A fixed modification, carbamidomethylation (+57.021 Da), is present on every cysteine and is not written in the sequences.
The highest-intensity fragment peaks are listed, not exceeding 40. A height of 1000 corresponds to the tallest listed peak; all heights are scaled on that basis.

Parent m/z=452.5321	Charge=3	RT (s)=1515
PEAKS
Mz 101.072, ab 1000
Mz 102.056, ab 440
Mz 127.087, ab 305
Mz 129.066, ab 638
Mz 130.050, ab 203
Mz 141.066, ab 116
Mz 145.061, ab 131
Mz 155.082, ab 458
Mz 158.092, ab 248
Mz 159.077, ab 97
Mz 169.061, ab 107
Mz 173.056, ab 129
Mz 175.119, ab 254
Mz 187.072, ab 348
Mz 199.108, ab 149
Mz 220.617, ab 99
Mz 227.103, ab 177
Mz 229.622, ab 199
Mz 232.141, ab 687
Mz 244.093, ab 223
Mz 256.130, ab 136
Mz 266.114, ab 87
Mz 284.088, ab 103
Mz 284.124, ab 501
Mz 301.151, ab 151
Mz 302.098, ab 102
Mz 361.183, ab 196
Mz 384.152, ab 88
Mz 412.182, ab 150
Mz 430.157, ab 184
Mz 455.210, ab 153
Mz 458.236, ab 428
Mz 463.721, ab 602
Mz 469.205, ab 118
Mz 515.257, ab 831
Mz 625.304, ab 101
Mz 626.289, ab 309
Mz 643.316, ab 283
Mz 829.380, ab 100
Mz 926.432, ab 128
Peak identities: a2+ at 101.072 | imm E at 102.056 | int. PG-CO at 127.087 | b2+ at 129.066 | int. DG-CO at 145.061 | int. PG at 155.082 | y1-NH3+ at 158.092 | int. AD-CO at 159.077 | int. DG at 173.056 | y1+ at 175.119 | int. AD at 187.072 | int. EP-CO at 199.108 | y4-H2O++ at 220.617 | int. EP at 227.103 | y4++ at 229.622 | y2+ at 232.141 | b3+ at 244.093 | int. GEP-H2O at 266.114 | int. DGE-H2O at 284.088 | int. GEP at 284.124 | int. DGE at 302.098 | y3+ at 361.183 | int. PGEQ at 412.182 | b5+ at 430.157 | y9-NH3++ at 455.210 | y4+ at 458.236 | y9++ at 463.721 | int. PGEQG at 469.205 | y5+ at 515.257 | y6-H2O+ at 625.304 | y6-NH3+ at 626.289 | y6+ at 643.316 | y8+ at 829.380 | y9+ at 926.432
Plausible peptides: {"GADGEPGEQGPEGR": "confident"}
Modified residues: none
Formula: C53H82N18O24
Mass error: -0.3 ppm
Cleavages seen: 10 of 13
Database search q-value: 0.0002
From protein: Bm2854 (Bm2854, A0A0K0J7S1)
Residues: 237-250
Protein's organism: Brugia malayi
Order taken from the database: G1-A2, G4-E5, G7-E8

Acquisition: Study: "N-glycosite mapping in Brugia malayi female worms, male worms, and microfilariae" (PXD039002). The analysed material came from Brugia malayi. Sample conditions: material: whole worms; time: adult male; treatment: PNGase F deglycosylation in 18O water; extract: total tryptic peptides (no enrichment). Digest: trypsin. The data come from Q Exactive.